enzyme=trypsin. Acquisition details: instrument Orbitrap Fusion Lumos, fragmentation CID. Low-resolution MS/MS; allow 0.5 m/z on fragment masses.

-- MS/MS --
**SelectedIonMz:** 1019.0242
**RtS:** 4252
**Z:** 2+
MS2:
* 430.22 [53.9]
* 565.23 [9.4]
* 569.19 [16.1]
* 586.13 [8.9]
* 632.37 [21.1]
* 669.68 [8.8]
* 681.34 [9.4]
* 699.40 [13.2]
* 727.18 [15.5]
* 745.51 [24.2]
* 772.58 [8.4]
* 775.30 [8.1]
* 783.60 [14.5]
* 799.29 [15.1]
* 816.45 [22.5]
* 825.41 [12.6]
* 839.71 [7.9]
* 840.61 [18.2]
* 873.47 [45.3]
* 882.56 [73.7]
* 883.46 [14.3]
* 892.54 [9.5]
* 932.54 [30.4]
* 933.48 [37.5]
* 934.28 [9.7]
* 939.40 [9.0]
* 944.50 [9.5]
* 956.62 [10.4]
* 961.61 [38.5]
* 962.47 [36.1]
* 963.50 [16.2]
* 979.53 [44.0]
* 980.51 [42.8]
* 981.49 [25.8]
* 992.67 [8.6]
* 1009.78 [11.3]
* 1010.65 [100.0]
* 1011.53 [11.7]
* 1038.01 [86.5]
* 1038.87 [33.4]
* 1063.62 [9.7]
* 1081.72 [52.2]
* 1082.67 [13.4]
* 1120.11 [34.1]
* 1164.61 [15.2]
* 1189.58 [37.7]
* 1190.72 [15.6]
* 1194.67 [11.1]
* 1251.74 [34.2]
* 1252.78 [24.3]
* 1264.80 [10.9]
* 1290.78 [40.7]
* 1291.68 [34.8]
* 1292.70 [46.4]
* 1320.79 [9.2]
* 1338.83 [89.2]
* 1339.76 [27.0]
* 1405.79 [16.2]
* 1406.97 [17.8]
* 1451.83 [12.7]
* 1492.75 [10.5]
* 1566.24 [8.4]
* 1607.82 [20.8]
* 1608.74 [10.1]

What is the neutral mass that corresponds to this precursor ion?
First m/z − 1.00728, then × 2: 2036.034 Da.

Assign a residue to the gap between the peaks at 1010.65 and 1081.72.
With a residue mass of 71.04, alanine (A) matches the gap of 71.07.

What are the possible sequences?
DAGDLNISGLAHQISDLAAR (secure)

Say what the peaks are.
430.22 is y4; 632.37 is y6; 745.51 is y7; 873.47 is y8; 1010.65 is y9; 1081.72 is y10; 1194.67 is y11; 1251.74 is y12; 1338.83 is y13; 1451.83 is y14; 783.60 is y15(2+); 839.71 is y16(2+); 961.61 is y19(2+); 699.40 is b7; 956.62 is b10; 1164.61 is b12; 1292.70 is b13; 1405.79 is b14; 1492.75 is b15; 1607.82 is b16; 992.67 is y9-18; 1063.62 is y10-18; 1320.79 is y13-18; 681.34 is b7-18; 825.41 is b9-18; 1011.53 is y9 13C; 1082.67 is y10 13C; 1252.78 is y12 13C; 1339.76 is y13 13C; 1406.97 is b14 13C; 1608.74 is b16 13C

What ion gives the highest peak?
The signal at m/z 1010.65 is annotated y9: the last 9 residues (HQISDLAAR), charge 1+.